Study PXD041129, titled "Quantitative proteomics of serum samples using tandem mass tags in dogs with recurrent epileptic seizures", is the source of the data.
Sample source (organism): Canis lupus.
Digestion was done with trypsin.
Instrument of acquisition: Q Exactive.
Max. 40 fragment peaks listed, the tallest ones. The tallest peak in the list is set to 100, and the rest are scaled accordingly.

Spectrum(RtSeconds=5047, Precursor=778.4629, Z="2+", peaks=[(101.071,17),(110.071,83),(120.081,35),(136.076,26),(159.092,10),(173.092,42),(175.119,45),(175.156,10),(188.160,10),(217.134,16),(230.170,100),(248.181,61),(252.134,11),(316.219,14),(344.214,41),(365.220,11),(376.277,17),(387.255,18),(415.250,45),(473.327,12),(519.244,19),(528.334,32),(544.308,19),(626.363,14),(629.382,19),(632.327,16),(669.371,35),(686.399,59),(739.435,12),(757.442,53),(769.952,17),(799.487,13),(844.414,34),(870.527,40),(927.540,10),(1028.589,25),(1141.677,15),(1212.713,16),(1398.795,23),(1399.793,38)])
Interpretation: (tmt)-NALTQLPPGLFR 0.99
Chemical formula: C69[13C]4H119N18[15N]O18 | Precursor mass error: +1.8 ppm | Explained intensity: 60% | Bonds covered: 7 of 11 | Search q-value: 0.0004 | Residues whose order the peaks leave open: P7-F11
Fragment annotation: tag ion 230.170, y6 686.399, b5 757.442, b2 415.250, y1 175.119, b1 344.214, b6 870.527, imm. F 120.081, y6-NH3 669.371, b3 528.334, y9 1028.589, b4 629.382, a2 387.255, precursor-NH3++ 769.952, imm. Q 101.071, y11 1212.713, y10 1141.677, a1 316.219, y7 799.487, b5-H2O 739.435, LPPG internal 365.220, PPG internal 252.134, y8 927.540